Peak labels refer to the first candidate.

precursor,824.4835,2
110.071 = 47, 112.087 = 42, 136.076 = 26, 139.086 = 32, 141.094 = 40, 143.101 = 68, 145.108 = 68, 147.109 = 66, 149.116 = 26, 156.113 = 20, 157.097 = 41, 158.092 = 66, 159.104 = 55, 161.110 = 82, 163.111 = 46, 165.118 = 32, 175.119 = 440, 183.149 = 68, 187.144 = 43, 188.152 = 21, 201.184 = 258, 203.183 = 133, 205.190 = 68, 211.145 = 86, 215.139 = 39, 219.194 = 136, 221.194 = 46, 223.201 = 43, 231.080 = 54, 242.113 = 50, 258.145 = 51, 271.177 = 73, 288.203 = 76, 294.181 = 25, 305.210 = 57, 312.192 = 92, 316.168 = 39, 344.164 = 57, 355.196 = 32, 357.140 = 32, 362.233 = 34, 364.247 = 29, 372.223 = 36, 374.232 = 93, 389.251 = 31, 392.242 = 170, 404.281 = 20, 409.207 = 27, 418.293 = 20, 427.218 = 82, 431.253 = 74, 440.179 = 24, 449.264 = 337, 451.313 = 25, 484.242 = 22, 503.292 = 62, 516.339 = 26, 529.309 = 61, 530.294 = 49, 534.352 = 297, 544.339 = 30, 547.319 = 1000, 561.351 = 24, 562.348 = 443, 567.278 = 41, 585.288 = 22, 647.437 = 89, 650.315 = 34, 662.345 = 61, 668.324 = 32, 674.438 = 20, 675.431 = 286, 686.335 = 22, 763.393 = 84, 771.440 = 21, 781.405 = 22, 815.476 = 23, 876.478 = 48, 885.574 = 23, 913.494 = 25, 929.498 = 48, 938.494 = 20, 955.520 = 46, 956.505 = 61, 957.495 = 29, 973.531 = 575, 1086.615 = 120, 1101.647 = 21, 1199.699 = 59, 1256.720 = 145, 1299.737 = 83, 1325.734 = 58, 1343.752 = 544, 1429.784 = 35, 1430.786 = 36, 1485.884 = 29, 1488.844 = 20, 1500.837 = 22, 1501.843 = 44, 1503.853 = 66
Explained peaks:
175.119: y1 +R
288.203: y2 +L
389.251: y3 +T
547.319: y5 +GT
662.345: y6 +D
763.393: y7 +T
876.478: y8 +L
973.531: y9 +P
1086.615: y10 +L
1199.699: y11 +L
1256.720: y12 +G
392.242: b1 +[+304.2054]-S
449.264: b2 +G
562.348: b3 +L
675.431: b4 +L
885.574: b6 +PL
1101.647: b8 +TD
158.092: y1-NH3
271.177: y2-NH3
372.223: y3-NH3
529.309: y5-H2O
530.294: y5-NH3
955.520: y9-H2O
956.505: y9-NH3
431.253: b2-H2O
544.339: b3-H2O
364.247: a1
534.352: a3
647.437: a4
815.476: precursor-H2O 2+
183.149: int(LP-CO)
187.144: int(LT-CO)
211.145: int(LP)
215.139: int(LT)
294.181: int(PLT-H2O)
312.192: int(PLT)
427.218: int(PLTD)
484.242: int(PLTDG)
585.288: int(PLTDGT)
112.087: imm R-NH3
305.210: intact tag
Peptide matches: {"[+304.2054]-SGLLPLTDGTTLR": 0.99}
Modifications: an iTRAQ 8-plex tag on the N-terminus; Elemental formula: C65[13C]7H126N19[15N]O23; Theoretical neutral mass: 1646.9510 Da; Precursor error: +0.9 ppm; Matched intensity: 62%; Cleavages seen: 11 of 12; Protein match: Uncharacterized protein (PTTT1_LOCUS30459, A0A8J9X6A0); Residues: 77-89

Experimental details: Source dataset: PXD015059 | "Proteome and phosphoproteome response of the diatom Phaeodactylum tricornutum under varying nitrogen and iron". The sample comes from Phaeodactylum tricornutum. The sample: material: cells. Protease for the digest: trypsin. These spectra were measured on LTQ Orbitrap Velos.